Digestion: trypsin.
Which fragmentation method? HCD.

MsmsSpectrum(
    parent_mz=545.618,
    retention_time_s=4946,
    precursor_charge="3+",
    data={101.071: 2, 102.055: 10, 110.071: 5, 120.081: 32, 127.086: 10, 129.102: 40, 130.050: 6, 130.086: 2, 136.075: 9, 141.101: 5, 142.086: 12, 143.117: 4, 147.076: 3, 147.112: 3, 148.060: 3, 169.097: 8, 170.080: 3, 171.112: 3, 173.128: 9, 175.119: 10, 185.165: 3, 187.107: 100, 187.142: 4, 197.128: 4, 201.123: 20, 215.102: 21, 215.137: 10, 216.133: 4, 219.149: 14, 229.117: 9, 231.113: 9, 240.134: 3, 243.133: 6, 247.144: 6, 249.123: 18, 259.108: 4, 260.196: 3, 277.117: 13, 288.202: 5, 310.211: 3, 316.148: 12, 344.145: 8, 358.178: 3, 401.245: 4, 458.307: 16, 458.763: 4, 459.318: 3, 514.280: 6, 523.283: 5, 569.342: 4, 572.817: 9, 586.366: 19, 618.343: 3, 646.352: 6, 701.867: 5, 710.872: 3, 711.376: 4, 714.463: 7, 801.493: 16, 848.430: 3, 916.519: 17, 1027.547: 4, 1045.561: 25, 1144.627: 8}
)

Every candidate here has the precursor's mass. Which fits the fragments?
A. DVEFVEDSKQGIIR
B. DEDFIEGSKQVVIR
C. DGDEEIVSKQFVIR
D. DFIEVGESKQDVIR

(A)
Counting the matched b and y ions gives 17 for A, 2 for B, 2 for C and 2 for D.

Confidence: very strong
Peak assignments: [(175.119, "y1"), (288.202, "y2"), (458.307, "y4"), (586.366, "y5"), (714.463, "y6"), (801.493, "y7"), (401.245, "y7++"), (916.519, "y8"), (458.763, "y8++"), (1045.561, "y9"), (523.283, "y9++"), (1144.627, "y10"), (572.817, "y10++"), (646.352, "y11++"), (710.872, "y12++"), (215.102, "b2"), (344.145, "b3"), (569.342, "y5-NH3"), (1027.547, "y9-H2O"), (514.280, "y9-H2O++"), (701.867, "y12-H2O++"), (187.107, "a2"), (316.148, "a3"), (143.117, "internal-GI-CO"), (171.112, "internal-GI"), (201.123, "internal-VE-CO"), (216.133, "internal-SK"), (219.149, "internal-FV-CO"), (229.117, "internal-VE"), (247.144, "internal-FV"), (249.123, "internal-EF-CO"), (259.108, "internal-EF-H2O"), (277.117, "internal-EF"), (101.071, "immonium Q"), (102.055, "immonium E"), (120.081, "immonium F"), (711.376, "y12++ isotope")]